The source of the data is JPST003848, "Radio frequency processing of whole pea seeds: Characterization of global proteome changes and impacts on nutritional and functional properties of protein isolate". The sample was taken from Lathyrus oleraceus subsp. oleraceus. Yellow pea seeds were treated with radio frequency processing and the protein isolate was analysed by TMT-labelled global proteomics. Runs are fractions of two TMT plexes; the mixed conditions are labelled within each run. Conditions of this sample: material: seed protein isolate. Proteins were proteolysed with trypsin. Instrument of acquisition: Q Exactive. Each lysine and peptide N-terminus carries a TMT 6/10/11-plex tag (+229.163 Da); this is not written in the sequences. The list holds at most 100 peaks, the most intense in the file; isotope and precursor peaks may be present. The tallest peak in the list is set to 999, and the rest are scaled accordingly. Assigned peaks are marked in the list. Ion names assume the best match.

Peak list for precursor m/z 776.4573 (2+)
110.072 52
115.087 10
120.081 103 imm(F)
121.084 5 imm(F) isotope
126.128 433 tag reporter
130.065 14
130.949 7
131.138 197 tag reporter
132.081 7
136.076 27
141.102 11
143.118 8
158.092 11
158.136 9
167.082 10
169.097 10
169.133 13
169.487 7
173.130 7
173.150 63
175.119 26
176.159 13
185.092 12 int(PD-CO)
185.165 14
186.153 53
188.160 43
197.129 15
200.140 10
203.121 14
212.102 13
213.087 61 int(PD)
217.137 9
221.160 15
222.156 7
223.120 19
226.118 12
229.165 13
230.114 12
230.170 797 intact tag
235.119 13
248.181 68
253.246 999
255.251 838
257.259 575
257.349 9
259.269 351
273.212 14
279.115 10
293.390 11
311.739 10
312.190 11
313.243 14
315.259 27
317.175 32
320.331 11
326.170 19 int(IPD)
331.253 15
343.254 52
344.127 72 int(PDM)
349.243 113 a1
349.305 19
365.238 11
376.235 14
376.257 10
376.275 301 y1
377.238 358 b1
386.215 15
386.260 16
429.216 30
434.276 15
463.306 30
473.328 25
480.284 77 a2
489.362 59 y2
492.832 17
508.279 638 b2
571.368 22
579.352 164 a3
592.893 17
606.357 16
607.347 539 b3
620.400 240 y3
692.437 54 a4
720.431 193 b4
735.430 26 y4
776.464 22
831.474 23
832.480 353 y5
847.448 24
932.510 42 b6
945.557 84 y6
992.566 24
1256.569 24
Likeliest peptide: FMVIPDMLK (very strong)
Explained intensity: 55%
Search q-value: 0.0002
Source protein: Small nuclear ribonucleoprotein Sm D3 (KIW84_071351, A0A9D4VJZ4)
Taxon: Pisum sativum